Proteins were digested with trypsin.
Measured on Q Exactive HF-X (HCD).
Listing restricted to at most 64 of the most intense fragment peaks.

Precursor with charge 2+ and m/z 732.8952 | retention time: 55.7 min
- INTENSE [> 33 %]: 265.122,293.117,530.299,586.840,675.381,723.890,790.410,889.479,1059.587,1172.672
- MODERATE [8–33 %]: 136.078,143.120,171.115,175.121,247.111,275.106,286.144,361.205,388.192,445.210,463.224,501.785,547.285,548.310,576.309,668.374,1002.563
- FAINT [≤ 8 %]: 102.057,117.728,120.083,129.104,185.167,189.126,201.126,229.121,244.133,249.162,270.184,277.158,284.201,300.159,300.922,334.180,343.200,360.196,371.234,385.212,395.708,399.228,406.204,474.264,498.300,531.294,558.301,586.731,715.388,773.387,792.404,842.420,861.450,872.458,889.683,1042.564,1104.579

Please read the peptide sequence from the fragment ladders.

Precursor m/z 732.8952, charge 2+, neutral mass 1463.776 Da.

Series: y; read from: C-terminus; start: water plus a proton (19.018):
y1 175.121: +156.103 = R
y2 361.205: +186.084 = W
y3 547.285: +186.080 = W
y ion 889.479: +342.194 = perhaps R + W (order unknown)
y ion 1002.563: +113.084 = L/I
y ion 1059.587: +57.024 = G
y ion 1172.672: +113.085 = L/I
From the end of the y ladder to the whole peptide (MH+): 292.11 = perhaps E + Y (order unknown)

Starting from a proton (1.007), the b series reads from the N-terminus:
b2 293.117: +292.110 = perhaps E + Y (order unknown)
b3 406.204: +113.087 = L/I
b4 463.224: +57.020 = G
b5 576.309: +113.085 = L/I
b6 675.381: +99.072 = V
b7 790.410: +115.029 = D
b9 1104.579: +314.169 = perhaps K + W (order unknown)
From the last b ion to the whole peptide (MH+ - H2O): 342.19 = perhaps R + W (order unknown)

Across the two ladders, b 790.410 to the complement of y 547.285: 128.10 = K

Combined: (292.110 Da)LGLVDKWWR. These steps give only the mass of each gap. Leu and Ile weigh the same, so both are written L.

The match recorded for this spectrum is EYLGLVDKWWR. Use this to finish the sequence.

- EY: calculated 292.106, observed 292.110
Whole peptide: calculated 1463.756 Da, measured 1463.776.

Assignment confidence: 0.99
Peak annotations: 175.121: y1 | 361.205: y2 | 547.285: y3 | 395.708: y5(2+) | 889.479: y6 | 1002.563: y7 | 501.785: y7(2+) | 1059.587: y8 | 530.299: y8(2+) | 1172.672: y9 | 586.840: y9(2+) | 668.374: y10(2+) | 293.117: b2 | 406.204: b3 | 463.224: b4 | 576.309: b5 | 675.381: b6 | 790.410: b7 | 1104.579: b9 | 773.387: y5-NH3 | 872.458: y6-NH3 | 1042.564: y8-NH3 | 275.106: b2-H2O | 388.192: b3-H2O | 445.210: b4-H2O | 558.301: b5-H2O | 102.057: a1 | 265.122: a2 | 723.890: precursor-H2O(2+) | 143.120: internal-LG-CO | 171.115: internal-LG | 244.133: internal-DK | 249.162: internal-YL-CO | 270.184: internal-GLV | 277.158: internal-YL | 284.201: internal-LGL | 334.180: internal-YLG | 343.200: internal-VDK | 385.212: internal-GLVD | 136.078: imm Y